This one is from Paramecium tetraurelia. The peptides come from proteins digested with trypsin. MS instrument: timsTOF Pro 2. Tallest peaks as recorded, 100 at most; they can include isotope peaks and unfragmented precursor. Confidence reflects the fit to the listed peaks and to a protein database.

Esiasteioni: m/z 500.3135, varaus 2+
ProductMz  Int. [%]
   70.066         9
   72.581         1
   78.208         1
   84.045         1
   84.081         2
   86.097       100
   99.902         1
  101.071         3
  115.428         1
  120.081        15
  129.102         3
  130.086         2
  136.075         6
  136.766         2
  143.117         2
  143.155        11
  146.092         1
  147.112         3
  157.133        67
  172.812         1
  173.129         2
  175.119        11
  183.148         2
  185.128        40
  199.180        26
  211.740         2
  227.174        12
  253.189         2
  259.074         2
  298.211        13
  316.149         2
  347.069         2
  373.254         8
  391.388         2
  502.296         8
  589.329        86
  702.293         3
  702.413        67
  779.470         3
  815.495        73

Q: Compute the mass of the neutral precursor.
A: Evaluating 2 × (m/z − 1.00728) gives 998.612 Da.

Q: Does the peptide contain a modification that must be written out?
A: Negative.

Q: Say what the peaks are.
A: 84.05 E-H2O immonium, 86.10 L/I immonium, 157.13 a2, 175.12 y1, 185.13 b2, 199.18 internal-II-CO, 227.17 internal-II, 298.21 b3, 316.15 internal-SEV, 373.25 y3, 502.30 y4, 589.33 y5, 702.41 y6, 815.50 y7

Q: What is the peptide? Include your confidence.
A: AIIISEVVR, probability 99%

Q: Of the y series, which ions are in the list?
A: y1, y3, y4, y5, y6 and y7.